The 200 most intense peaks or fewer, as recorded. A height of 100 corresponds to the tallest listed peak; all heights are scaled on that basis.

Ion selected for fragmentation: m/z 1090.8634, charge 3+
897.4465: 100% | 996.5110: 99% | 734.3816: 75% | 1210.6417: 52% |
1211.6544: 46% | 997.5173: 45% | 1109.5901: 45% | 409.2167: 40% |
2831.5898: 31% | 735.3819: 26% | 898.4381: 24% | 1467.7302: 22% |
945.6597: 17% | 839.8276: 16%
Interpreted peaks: 409.2167 = y3, 734.3816 = y6, 897.4465 = y7, 996.5110 = y8, 1109.5901 = y9, 1210.6417 = y10, 735.3819 = y6 isotope, 997.5173 = y8 isotope, 1211.6544 = y10 isotope
ID: SEFGAFFATNM(+15.99)ASGGLAGAGSLTIVYPLDYAR (prob. 0.60)

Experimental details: Taxonomy: Phaeocystis antarctica. Enzyme used for proteolysis: trypsin. The data come from Q Exactive.